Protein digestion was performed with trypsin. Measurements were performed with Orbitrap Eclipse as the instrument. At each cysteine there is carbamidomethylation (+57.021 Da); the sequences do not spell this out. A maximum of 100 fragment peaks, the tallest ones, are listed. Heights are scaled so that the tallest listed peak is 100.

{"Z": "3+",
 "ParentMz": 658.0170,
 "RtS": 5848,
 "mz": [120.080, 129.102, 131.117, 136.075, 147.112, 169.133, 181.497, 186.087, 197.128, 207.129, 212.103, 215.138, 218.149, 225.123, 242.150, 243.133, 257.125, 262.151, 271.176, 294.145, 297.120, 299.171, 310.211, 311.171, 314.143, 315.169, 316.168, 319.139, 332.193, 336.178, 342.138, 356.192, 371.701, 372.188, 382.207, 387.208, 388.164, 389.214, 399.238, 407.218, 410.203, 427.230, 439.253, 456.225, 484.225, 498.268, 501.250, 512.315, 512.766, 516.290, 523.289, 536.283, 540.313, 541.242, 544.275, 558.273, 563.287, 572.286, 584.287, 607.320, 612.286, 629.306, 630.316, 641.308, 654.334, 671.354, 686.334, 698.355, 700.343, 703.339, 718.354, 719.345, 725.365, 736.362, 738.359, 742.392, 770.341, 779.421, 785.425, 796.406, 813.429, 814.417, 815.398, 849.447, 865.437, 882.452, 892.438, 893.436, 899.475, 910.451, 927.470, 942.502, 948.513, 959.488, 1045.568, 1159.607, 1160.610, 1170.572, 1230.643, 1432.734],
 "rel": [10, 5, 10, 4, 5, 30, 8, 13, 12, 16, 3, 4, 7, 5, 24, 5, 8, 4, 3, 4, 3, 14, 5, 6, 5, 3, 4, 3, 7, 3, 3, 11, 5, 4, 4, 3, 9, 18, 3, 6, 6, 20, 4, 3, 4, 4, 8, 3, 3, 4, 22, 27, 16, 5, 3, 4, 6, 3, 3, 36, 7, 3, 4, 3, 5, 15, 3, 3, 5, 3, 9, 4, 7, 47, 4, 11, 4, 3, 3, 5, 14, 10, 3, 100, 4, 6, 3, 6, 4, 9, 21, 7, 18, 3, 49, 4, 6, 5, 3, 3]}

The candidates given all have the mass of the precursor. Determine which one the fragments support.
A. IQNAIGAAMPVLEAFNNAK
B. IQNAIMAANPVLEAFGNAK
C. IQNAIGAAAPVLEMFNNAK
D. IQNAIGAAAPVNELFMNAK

Answer: B
b and y ions matched: 8 for A, 22 for B, 8 for C and 8 for D.

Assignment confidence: 99%
Fragment annotation:
120.080: immonium F
129.102: y1-H2O
147.112: y1
169.133: int PV-CO
186.087: int NA
197.128: int PV
212.103: int NP
215.138: int LE-CO
218.149: y2
225.123: b2-NH3
242.150: b2
243.133: int LE
257.125: int AAN
299.171: int NAI
310.211: int PVL
311.171: int NPV
315.169: y3-NH3
316.168: int AIM
319.139: int FGN
332.193: y3
356.192: b3
372.188: y4-NH3
382.207: int ANPV
387.208: int AIMA
388.164: int MAAN
389.214: y4
399.238: a4
410.203: b4-NH3
427.230: b4
439.253: int PVLE
512.315: a5
523.289: y10++
536.283: y5
540.313: b5
607.320: y6
654.334: b6-NH3
671.354: b6
718.354: y7-H2O
725.365: b7-NH3
736.362: y7
742.392: b7
796.406: b8-NH3
813.429: b8
849.447: y8
899.475: a9
910.451: b9-NH3
927.470: b9
948.513: y9
1045.568: y10
1159.607: y11
1230.643: y12
1432.734: y14